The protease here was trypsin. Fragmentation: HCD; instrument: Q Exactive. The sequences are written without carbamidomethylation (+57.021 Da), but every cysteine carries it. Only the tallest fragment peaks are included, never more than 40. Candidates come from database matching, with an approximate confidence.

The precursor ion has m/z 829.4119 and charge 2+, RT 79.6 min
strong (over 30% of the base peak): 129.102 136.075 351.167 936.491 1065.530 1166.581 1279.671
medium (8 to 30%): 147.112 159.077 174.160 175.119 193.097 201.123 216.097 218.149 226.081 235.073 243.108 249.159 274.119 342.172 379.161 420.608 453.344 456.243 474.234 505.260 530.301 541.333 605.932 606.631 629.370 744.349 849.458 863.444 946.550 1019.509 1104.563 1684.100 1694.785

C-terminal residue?
Arginine (R).

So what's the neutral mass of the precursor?
The calculation (m/z − 1.00728) × 2 returns 1656.809 Da.

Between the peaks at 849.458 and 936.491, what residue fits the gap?
Between the peaks lies a gap of 87.033, matching serine (S), for which the residue mass is 87.032.

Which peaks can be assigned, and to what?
{"136.075": "imm Y", "159.077": "b2", "175.119": "y1", "216.097": "b3", "351.167": "a4", "379.161": "b4", "474.234": "b5-H2O", "530.301": "y4", "629.370": "y5", "849.458": "y7", "936.491": "y8", "1065.530": "y9", "1166.581": "y10", "1279.671": "y11"}

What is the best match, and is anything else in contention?
TGGYLTESGYVNLQR, probability 0.99

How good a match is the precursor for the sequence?
The calculated value is m/z 829.4127, and the resulting error is -0.9 ppm.

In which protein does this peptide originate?
5'-3' exoribonuclease 2 (XRN2, Q9H0D6), residues 374 to 388.

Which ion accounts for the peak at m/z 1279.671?
The peak at m/z 1279.671 belongs to y11, i.e. the last 11 residues (LTESGYVNLQR), charge 1+.